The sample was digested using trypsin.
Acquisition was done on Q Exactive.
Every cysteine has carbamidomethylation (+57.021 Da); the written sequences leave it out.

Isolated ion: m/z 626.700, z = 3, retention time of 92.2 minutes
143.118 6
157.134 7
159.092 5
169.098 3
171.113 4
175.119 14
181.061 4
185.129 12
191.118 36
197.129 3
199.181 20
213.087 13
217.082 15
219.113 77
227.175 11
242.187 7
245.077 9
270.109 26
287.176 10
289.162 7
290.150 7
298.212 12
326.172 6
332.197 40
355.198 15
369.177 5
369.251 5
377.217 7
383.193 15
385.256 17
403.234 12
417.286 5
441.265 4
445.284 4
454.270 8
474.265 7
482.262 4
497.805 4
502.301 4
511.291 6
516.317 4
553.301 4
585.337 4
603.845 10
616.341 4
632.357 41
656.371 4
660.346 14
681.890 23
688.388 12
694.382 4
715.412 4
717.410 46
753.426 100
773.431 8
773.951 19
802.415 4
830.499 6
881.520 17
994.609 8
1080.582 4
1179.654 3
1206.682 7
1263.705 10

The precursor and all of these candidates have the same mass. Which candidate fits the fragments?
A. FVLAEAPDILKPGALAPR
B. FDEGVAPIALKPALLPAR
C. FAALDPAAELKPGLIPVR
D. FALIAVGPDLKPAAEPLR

Selected: D, FALIAVGPDLKPAAEPLR. Number of matched b and y ions: 1 for A, 1 for B, 5 for C and 22 for D.

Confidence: secure, 99%
Ion assignments: 175.119 [y1] | 385.256 [y3] | 585.337 [y5] | 656.371 [y6] | 753.426 [y7] | 377.217 [y7++] | 881.520 [y8] | 441.265 [y8++] | 994.609 [y9] | 497.805 [y9++] | 1206.682 [y11] | 603.845 [y11++] | 1263.705 [y12] | 632.357 [y12++] | 681.890 [y13++] | 717.410 [y14++] | 773.951 [y15++] | 830.499 [y16++] | 219.113 [b2] | 332.197 [b3] | 445.284 [b4] | 516.317 [b5] | 191.118 [a2] | 417.286 [a4] | 143.118 [internal AV-CO] | 157.134 [internal AL-CO] | 169.098 [internal PA] | 171.113 [internal AV] | 185.129 [internal AL] | 199.181 [internal LI-CO] | 213.087 [internal PD] | 227.175 [internal LI] | 242.187 [internal LK] | 270.109 [internal GPD] | 298.212 [internal ALI] | 326.172 [internal PDL] | 369.177 [internal VGPD] | 369.251 [internal ALIA] | 383.193 [internal GPDL] | 454.270 [internal PDLK]